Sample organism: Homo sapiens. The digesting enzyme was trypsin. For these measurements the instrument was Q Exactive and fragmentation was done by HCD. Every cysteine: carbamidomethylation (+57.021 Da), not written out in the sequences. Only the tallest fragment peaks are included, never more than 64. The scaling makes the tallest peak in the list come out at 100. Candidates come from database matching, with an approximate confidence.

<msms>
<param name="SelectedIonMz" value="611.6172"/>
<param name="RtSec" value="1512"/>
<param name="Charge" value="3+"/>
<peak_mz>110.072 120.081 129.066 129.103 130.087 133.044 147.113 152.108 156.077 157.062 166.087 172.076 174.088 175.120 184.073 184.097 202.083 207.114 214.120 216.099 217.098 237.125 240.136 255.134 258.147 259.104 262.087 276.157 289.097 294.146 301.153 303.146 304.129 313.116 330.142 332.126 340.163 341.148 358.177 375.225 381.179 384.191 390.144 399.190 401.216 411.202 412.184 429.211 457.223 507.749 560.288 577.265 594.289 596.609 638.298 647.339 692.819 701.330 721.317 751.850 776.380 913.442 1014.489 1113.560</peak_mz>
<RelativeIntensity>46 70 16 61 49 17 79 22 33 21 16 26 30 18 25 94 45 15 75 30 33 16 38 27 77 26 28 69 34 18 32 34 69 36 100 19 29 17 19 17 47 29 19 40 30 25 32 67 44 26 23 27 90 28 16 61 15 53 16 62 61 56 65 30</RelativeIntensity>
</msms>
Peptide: NSFT(-h2o)CQVTHEGNTVEK (45%) / NS(-h2o)FTCQVTHEGNTVEK (30%)
The doubt is over which residue is modified.
Observed mass: 1831.830 Da
Fragment assignments (best match): 110.072 immonium H, 120.081 immonium F, 129.103 y1-H2O, 130.087 y1-NH3, 133.044 immonium C(cam), 147.113 y1, 174.088 a2, 184.073 b2-H2O, 202.083 b2, 258.147 y2-H2O, 276.157 y2, 332.126 b3-NH3, 375.225 y3, 457.223 y8^2+, 507.749 y9^2+, 647.339 y6, 692.819 y12-NH3^2+, 701.330 y12^2+, 776.380 y7, 913.442 y8, 1014.489 y9, 1113.560 y10